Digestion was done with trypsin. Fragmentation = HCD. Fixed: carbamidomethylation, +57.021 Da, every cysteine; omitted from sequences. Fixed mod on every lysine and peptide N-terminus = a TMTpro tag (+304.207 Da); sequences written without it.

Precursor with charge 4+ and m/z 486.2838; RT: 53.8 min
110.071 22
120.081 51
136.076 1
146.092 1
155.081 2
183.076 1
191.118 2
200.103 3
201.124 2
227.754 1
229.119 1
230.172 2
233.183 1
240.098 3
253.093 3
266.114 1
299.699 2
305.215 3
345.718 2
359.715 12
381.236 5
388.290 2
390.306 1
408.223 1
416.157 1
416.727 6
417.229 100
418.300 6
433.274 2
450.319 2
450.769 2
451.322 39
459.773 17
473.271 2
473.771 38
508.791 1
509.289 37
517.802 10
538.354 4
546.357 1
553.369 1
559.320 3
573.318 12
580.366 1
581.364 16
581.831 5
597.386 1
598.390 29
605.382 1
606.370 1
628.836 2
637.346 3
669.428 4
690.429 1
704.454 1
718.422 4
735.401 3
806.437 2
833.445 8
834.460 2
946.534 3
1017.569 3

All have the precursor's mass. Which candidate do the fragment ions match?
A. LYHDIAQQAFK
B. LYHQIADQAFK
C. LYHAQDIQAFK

The answer is LYHDIAQQAFK, option A. The matched b and y ions number 16 for A, 10 for B and 10 for C.

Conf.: 99%
Fragment ions:
451.322,y1
598.390,y2
299.699,y2^2
669.428,y3
418.300,b1
581.364,b2
718.422,b3
359.715,b3^2
833.445,b4
417.229,b4^2
946.534,b5
473.771,b5^2
1017.569,b6
509.289,b6^2
573.318,b7^2
637.346,b8^2
408.223,b4-H2O^2
628.836,b8-NH3^2
390.306,a1
553.369,a2
690.429,a3
200.103,AQ internal
201.124,DI-CO internal
229.119,DI internal
253.093,HD internal
416.157,YHD internal
110.071,imm H
120.081,imm F
136.076,imm Y
305.215,tag ion